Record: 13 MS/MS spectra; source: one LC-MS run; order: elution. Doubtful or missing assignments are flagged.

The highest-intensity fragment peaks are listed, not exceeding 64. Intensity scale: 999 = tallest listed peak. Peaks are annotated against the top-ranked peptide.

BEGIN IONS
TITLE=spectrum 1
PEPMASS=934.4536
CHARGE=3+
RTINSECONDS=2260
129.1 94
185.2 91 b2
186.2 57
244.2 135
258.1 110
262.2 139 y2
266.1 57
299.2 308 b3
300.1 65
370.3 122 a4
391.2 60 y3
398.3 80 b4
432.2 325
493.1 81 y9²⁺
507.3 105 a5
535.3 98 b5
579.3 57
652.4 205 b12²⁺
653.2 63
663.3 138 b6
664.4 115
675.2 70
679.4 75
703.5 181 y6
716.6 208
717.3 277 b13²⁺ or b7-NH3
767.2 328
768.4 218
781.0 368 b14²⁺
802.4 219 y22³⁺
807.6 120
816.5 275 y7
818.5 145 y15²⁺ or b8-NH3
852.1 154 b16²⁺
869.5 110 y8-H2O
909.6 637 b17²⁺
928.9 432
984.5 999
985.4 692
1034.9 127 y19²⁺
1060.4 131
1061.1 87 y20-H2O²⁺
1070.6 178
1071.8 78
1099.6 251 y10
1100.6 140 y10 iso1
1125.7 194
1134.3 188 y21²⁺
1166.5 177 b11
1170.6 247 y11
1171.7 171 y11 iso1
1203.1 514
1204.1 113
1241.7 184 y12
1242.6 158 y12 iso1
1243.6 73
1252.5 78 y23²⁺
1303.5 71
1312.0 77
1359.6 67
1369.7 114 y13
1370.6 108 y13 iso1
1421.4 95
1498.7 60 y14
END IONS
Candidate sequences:
  LANVHQATSEN[+0.9840]HEQAADPAIQALESR: 85%
  LANVHQ[+0.9840]ATSENHEQAADPAIQALESR: 10%
The site of the modification is ambiguous.
Modifications: deamidation on N11; Calculated monoisotopic mass: 2800.3376 Da; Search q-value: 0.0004

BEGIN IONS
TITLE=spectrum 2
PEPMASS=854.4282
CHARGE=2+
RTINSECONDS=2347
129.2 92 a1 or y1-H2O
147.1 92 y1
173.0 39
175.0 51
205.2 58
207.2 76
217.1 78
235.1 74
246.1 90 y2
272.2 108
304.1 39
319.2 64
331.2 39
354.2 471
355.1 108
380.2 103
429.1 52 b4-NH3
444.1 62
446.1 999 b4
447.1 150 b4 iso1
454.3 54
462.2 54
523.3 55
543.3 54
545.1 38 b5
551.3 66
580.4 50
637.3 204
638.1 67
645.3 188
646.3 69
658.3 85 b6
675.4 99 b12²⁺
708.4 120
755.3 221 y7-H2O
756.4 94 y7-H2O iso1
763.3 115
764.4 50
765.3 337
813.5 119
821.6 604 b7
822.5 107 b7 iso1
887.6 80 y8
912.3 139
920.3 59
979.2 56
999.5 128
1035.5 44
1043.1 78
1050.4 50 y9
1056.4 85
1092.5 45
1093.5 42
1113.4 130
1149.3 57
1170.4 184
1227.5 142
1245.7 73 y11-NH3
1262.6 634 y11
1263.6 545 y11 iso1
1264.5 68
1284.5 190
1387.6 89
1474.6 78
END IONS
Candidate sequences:
  RGPC[+31.9898]VIYNENNGLVK: 85%
  anything else: 15%
Modifications: dioxidation on C4; Calculated monoisotopic mass: 1706.8410 Da; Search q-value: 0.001

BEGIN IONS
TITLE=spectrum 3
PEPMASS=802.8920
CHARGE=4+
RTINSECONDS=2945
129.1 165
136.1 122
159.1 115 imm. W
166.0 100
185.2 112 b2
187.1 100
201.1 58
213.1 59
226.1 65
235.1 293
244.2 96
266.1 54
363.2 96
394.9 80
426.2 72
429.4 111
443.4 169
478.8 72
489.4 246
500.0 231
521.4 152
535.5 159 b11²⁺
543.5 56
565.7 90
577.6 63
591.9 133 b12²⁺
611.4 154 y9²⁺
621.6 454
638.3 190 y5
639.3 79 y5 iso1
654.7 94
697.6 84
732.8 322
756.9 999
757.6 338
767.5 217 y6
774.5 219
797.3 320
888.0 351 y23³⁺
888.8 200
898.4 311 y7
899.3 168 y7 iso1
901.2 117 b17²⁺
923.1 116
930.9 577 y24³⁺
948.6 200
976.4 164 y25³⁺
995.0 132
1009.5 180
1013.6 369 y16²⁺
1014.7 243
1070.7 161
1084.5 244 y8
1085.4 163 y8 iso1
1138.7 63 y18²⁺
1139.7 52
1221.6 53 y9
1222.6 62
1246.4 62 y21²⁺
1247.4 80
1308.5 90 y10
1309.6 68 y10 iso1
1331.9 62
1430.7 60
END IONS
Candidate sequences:
  LAPHKGLSGAHLMEQTEVSHWMEFSQTR isolated at M+1: 85%
  anything else: 15%
Modifications: none; Calculated monoisotopic mass: 3206.5390 Da

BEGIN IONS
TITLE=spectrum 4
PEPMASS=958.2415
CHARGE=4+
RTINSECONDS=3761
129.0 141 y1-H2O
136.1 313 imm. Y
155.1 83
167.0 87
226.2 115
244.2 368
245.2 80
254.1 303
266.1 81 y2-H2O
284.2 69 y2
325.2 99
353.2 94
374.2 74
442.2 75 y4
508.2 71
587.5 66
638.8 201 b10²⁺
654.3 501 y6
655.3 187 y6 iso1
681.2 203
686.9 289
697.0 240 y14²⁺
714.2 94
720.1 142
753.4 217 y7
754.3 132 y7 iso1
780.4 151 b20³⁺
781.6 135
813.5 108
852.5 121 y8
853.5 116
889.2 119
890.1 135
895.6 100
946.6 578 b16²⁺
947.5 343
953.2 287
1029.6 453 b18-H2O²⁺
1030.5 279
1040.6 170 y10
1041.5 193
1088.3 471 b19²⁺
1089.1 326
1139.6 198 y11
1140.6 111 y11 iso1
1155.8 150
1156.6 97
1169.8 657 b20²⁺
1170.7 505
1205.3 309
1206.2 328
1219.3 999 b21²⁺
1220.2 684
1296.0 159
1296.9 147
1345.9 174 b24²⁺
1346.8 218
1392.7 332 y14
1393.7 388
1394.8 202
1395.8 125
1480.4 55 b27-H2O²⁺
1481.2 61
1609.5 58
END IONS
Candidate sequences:
  IRRPHDYQPLPGMSENPSVYVPGVVSTVVPDSAHK isolated at M+1: 70%
  IRRPHDYQPLPGMSEN[+0.9840]PSVYVPGVVSTVVPDSAHK: 10%
  anything else: 20%

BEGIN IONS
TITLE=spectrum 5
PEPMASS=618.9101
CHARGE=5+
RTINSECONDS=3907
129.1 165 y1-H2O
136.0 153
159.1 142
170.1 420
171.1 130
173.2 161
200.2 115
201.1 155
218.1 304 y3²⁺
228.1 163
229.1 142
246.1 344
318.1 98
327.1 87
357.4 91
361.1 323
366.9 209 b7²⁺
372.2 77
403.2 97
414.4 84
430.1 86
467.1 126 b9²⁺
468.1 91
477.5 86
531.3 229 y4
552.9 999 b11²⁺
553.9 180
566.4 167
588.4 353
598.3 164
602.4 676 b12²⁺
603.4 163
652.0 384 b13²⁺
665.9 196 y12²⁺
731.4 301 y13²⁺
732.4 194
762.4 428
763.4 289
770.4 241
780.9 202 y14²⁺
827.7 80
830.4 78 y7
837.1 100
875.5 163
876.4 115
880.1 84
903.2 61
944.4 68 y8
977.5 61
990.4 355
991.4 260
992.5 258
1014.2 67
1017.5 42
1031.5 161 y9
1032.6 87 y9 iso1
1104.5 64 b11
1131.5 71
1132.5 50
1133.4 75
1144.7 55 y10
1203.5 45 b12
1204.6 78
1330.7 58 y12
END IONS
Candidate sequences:
  HVDAHATLSDGVVVQVMGELSNNGQPMRK isolated at M+1: 95%
Modifications: none; Calculated monoisotopic mass: 3088.5182 Da; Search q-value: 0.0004

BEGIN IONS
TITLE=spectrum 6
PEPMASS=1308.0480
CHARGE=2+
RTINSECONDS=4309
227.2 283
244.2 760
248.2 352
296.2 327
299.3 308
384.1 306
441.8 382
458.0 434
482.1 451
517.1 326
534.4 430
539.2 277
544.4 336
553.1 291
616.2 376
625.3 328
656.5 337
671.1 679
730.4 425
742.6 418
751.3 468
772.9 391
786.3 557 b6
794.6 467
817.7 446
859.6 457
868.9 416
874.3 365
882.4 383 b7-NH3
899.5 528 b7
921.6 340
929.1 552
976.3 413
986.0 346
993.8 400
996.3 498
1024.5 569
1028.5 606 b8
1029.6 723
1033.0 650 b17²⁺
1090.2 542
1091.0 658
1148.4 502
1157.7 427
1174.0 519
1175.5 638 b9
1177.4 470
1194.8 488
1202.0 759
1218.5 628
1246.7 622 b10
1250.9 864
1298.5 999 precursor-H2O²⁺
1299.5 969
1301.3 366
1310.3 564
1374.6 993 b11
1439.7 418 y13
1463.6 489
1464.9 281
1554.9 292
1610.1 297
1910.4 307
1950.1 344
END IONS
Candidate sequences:
  EREQQDLEFAKEMAEDDDDGFP isolated at M+1: 99%
Modifications: none; Calculated monoisotopic mass: 2613.0813 Da; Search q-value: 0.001

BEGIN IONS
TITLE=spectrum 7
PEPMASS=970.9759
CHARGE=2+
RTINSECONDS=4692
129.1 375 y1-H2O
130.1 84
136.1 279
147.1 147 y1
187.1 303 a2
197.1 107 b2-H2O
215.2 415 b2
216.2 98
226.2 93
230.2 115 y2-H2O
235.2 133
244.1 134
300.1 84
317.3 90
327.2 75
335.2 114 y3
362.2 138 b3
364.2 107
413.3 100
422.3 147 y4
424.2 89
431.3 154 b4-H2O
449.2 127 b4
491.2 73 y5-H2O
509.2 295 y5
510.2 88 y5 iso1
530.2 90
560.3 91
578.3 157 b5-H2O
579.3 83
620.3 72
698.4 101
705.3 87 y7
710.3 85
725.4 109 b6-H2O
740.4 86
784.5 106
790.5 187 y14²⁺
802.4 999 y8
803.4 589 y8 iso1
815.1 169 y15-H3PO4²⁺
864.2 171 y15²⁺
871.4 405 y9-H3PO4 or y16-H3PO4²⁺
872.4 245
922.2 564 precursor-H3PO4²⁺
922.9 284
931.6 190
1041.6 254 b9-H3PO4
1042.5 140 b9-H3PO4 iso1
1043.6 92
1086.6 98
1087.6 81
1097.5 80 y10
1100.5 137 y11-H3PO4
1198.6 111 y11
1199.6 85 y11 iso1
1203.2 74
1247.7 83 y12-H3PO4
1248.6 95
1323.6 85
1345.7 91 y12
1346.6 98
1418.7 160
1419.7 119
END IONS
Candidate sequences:
  TLFSFFTKS[+79.9663]PPVSSSTK: 98%
Modifications: phosphorylation on S9; Calculated monoisotopic mass: 1939.9332 Da; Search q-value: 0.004

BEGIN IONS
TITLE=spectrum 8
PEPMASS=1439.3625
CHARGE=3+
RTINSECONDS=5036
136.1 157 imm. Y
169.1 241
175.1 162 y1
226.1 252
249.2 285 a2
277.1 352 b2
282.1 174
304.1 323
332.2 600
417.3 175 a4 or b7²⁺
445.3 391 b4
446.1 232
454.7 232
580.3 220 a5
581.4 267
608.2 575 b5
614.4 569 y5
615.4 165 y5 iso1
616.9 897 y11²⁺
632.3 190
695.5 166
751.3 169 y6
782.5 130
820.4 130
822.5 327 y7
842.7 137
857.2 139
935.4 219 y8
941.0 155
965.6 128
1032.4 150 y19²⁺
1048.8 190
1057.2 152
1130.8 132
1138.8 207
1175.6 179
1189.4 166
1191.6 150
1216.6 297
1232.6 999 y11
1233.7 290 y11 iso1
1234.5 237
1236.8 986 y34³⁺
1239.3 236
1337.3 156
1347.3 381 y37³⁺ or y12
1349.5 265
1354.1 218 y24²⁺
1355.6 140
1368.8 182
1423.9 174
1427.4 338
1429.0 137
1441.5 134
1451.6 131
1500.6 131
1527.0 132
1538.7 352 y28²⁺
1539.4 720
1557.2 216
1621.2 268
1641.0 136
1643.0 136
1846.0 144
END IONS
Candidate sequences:
  IYPAYPQGSVYPQGSWVEETSANQSEVDPSILAHPNEVR isolated at M+1: 90%
Modifications: none; Calculated monoisotopic mass: 4314.0505 Da; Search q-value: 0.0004

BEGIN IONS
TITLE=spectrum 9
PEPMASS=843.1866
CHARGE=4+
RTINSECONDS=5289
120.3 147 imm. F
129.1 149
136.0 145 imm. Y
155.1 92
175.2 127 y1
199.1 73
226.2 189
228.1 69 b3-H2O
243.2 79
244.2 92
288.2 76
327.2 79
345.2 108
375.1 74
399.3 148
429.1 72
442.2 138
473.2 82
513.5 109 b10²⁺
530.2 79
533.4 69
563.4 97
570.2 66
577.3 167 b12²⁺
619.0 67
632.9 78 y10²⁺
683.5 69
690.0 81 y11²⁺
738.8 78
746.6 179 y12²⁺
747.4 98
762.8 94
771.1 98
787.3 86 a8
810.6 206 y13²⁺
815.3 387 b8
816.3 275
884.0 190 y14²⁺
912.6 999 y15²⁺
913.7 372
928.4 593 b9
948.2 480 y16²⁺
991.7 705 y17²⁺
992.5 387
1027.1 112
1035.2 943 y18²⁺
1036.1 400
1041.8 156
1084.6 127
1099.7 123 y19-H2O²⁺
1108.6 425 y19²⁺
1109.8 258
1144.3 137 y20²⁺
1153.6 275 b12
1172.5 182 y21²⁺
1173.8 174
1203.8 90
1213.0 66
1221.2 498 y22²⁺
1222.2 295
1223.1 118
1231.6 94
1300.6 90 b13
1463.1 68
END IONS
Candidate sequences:
  SGTIGRNELPGAFSSAGFQLNGQLYEMIVRR isolated at M+1: 99%
Modifications: none; Calculated monoisotopic mass: 3367.7095 Da; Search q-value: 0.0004

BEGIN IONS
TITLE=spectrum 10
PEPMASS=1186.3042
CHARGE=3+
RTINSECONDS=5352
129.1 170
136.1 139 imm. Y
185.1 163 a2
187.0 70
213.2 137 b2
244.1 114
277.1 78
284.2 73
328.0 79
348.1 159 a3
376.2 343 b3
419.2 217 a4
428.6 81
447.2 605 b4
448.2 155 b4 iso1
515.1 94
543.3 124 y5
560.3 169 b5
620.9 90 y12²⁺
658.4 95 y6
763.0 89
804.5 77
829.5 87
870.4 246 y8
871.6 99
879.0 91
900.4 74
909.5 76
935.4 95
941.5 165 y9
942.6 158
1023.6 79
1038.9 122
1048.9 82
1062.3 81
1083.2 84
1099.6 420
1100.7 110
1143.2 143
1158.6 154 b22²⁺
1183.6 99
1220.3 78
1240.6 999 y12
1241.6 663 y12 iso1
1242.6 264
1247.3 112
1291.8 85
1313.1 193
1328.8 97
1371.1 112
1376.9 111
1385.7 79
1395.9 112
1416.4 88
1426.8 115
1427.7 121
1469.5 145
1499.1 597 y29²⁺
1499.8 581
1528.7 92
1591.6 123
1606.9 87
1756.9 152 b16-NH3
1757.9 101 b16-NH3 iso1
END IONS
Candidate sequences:
  VIYALPMLTIKEDKGTGVVTSVPSDAPDDIAALR isolated at M+1: 90%
Modifications: none; Calculated monoisotopic mass: 3554.8906 Da; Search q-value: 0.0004

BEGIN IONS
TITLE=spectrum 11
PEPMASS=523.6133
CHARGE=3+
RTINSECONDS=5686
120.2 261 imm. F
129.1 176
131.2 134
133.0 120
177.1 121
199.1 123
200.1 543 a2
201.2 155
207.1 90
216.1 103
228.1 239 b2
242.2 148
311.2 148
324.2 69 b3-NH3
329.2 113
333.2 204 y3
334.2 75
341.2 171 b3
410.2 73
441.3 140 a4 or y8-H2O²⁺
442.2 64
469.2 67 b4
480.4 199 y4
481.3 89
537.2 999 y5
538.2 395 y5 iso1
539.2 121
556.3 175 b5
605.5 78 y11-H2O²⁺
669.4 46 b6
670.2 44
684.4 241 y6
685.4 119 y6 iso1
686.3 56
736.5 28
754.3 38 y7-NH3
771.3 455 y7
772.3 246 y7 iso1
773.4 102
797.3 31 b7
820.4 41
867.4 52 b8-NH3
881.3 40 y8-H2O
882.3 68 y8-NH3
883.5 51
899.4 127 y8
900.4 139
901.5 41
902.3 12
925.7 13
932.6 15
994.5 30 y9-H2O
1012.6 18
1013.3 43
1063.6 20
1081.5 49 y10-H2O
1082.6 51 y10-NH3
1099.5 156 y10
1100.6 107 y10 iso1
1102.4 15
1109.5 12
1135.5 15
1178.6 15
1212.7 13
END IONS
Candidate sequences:
  NLLQSLQSFGFGTR isolated at M+1: 99%
Modifications: none; Calculated monoisotopic mass: 1566.8154 Da; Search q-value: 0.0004

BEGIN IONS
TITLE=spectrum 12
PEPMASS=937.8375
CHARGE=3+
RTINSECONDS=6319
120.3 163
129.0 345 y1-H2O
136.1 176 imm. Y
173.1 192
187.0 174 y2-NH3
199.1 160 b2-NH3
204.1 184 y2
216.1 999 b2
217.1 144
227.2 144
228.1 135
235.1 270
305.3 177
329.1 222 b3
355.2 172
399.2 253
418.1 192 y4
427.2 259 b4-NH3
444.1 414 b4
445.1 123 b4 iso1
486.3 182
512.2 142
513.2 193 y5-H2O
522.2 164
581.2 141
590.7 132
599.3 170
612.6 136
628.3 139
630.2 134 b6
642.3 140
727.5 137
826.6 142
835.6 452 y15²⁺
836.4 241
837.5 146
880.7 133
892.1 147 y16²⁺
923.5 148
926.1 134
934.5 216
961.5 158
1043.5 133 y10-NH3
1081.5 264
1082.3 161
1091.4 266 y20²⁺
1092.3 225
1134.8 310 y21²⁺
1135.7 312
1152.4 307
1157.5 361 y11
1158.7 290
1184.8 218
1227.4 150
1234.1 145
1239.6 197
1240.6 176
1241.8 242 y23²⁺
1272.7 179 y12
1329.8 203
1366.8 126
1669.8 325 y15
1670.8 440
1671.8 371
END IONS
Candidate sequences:
  TNLDVSPSTLIPHYDPDTSLLLLTGK isolated at M+1: 99%
Modifications: none; Calculated monoisotopic mass: 2809.4749 Da; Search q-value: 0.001

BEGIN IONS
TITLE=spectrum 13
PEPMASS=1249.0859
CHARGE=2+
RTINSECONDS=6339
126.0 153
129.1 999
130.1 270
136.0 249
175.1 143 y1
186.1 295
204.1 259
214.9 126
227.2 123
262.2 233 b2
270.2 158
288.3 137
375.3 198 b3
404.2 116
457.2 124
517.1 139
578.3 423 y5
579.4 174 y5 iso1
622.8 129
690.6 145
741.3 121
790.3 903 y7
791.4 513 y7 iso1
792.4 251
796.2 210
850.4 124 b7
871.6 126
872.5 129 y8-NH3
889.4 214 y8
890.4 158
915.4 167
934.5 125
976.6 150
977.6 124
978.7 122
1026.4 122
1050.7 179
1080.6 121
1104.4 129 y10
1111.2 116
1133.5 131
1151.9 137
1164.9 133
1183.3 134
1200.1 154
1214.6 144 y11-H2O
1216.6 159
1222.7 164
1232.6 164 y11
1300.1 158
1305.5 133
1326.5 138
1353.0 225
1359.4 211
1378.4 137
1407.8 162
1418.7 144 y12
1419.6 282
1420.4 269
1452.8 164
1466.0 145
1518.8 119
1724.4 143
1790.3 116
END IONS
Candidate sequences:
  FNLAEFQEVWQQSVPDGMNTR isolated at M+1: 99%
Modifications: none; Calculated monoisotopic mass: 2495.1540 Da; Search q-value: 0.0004

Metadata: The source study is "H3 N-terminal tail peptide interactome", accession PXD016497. Sample species: Xenopus laevis. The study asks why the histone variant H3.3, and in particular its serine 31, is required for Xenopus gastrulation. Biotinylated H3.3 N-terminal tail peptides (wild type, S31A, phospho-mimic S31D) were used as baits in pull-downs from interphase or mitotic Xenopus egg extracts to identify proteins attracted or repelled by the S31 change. Sample details: material: egg extract; extract: biotinylated H3.3 N-terminal tail peptide pull-down, streptavidin beads. Digestion protease: trypsin. Which instrument and fragmentation? Orbitrap Fusion and HCD. Fragment m/z values are accurate only to about 0.5.